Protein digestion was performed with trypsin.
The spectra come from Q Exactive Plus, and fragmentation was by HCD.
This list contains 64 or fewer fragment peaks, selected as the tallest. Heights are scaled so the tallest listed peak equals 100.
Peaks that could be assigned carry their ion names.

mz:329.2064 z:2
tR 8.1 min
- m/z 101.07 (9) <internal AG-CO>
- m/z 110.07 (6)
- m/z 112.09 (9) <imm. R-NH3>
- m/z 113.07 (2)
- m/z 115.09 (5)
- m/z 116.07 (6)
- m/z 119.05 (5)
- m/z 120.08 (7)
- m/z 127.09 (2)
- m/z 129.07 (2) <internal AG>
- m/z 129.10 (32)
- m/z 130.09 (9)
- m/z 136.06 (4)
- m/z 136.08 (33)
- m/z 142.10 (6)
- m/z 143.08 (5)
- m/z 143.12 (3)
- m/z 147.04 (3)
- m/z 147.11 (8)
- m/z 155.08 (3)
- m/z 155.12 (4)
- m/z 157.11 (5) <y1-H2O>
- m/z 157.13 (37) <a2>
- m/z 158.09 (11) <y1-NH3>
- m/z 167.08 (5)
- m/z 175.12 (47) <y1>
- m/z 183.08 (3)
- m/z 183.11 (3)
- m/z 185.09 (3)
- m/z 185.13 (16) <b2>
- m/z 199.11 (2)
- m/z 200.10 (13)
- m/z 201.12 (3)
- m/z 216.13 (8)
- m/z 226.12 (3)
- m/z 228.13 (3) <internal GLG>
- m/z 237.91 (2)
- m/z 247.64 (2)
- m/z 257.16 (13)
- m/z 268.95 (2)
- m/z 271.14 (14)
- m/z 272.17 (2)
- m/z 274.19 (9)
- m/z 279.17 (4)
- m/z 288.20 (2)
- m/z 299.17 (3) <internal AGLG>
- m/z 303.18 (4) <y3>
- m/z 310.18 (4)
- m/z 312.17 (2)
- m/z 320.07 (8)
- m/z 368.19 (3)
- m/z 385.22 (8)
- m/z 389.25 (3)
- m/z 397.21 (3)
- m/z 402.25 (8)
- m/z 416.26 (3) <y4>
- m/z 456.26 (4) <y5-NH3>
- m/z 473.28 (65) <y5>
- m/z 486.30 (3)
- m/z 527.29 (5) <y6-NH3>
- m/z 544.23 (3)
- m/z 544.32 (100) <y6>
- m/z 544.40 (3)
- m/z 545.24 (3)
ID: LAGLGAR
Estimated probability: 35%
Other possibilities: LAGGLAR (prob. 30%); other (prob. 35%)
Another sequence also explains some of the peaks.
Observed mass: 656.398 Da